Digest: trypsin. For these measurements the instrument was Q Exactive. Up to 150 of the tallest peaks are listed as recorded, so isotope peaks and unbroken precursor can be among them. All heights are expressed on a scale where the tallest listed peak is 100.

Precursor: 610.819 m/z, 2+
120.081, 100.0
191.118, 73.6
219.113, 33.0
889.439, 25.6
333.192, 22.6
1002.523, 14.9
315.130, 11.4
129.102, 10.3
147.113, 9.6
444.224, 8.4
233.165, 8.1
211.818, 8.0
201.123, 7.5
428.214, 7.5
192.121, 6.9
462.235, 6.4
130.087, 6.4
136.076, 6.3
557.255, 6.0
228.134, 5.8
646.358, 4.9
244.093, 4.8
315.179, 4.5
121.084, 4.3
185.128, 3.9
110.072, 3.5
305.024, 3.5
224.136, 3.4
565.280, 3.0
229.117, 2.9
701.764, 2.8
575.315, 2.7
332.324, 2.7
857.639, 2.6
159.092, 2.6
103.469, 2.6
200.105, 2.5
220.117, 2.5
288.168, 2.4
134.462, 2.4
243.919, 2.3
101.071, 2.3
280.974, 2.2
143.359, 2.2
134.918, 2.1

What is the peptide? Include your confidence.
{"AFIDQALEWK": "99%"}

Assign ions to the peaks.
101.071: immonium Q
120.081: immonium F
121.084: immonium F M+1
129.102: y(1)-H2O
130.087: y(1)-NH3
147.113: y(1)
159.092: immonium W
185.128: int AL
191.118: a(2)
192.121: a(2) M+1
200.105: int QA
201.123: int ID-CO
219.113: b(2)
220.117: b(2) M+1
229.117: int ID
244.093: int DQ
315.130: int DQA
315.179: y(2)-H2O
333.192: y(2)
428.214: int IDQA
444.224: y(3)-H2O
462.235: y(3)
575.315: y(4)
646.358: y(5)
889.439: y(7)
1002.523: y(8)

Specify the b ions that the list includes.
b2.

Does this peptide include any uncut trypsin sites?
It has none.

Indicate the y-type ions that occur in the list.
y1, y2, y3, y4, y5, y7 and y8.